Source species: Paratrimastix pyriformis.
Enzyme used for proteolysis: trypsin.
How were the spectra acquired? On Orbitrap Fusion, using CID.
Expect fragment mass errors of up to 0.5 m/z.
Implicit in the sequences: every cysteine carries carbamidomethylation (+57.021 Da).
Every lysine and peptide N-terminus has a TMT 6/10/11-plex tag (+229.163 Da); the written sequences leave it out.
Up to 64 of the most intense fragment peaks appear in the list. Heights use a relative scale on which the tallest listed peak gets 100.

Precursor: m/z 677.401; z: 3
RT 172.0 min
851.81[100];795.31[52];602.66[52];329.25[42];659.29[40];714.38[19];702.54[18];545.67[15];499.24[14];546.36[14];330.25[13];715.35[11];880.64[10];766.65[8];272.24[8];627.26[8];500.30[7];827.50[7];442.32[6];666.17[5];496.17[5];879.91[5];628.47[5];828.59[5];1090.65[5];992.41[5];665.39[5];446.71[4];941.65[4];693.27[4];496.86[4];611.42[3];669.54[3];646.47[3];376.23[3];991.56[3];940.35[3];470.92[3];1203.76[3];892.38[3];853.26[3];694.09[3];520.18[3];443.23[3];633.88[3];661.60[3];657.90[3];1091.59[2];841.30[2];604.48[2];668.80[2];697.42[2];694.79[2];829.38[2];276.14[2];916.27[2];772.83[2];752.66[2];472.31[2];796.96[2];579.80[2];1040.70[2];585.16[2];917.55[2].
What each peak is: y2 +PR at 272.24 | y3 +G at 329.25 | y4 +I at 442.32 | y5 +G at 499.24 | y6 +Q at 627.26 | y7 +S at 714.38 | y8 +L at 827.50 | y9^2+ +I at 470.92 | b4 at 646.47 | b6 +FV at 892.38 | b7 +V at 991.56 | b8 +V at 1090.65 | b8^2+ at 545.67 | b9 +I at 1203.76 | b9^2+ at 602.66 | b10^2+ +L at 659.29 | b11^2+ +S at 702.54 | b12^2+ +Q at 766.65 | b13^2+ +G at 795.31 | b14^2+ +I at 851.81 | y7-NH3 at 697.42 | y7 isotope at 715.35 | y8 isotope at 828.59 | b8 isotope at 1091.59
Assignment: ITSDFVVVILSQGIGPR
Match confidence: 99%
Modified residues: only the fixed ones
Formula: C90[13C]4H157N22[15N]O26
Theoretical neutral mass: 2029.1775 Da
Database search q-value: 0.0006
Organism: Paratrimastix pyriformis
Stretches of unproven order: I1-D4, F5-V6, P16-R17